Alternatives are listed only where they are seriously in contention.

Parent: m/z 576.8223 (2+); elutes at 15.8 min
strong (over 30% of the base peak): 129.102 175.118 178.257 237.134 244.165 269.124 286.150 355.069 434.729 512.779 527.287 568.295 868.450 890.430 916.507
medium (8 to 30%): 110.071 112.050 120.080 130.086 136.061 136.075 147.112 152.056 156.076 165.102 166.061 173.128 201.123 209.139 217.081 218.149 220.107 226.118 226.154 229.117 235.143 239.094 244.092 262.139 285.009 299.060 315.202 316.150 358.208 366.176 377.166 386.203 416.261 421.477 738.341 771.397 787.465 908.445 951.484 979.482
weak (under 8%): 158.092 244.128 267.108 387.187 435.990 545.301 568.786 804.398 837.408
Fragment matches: y1 +K at 147.112; y2 +A at 218.149; y7 at 787.465; y8 +E at 916.507; y9++ +H at 527.287; b2 +VH at 237.134; b3 +E at 366.176; y1-H2O at 129.102; y1-NH3 at 130.086; y2-NH3 at 201.123; b7-H2O at 804.398; a2 at 209.139; immonium H at 110.071
Peptide call: VHEVQQTIAK
Confidence: almost certain, 99%
Competing matches: n/a
Formula: C50H85N15O16
Mass error: +0.2 ppm
Share of listed intensity explained: 22%
Bond coverage: 5 of 9
Measured neutral mass: 1151.630 Da
Residues the ladder does not order: V4-I8
Probable co-eluting peptide: ERPPEEVAAR [z=2] - y1 at 175.118; b2 at 286.150; y4 at 416.261; y5 at 545.301; b6 at 738.341; y7 at 771.397; b7 at 837.408; y8 at 868.450; b8 at 908.445; b9 at 979.482

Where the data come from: Digestion protease: trypsin. These are HCD spectra acquired on Orbitrap Fusion Lumos.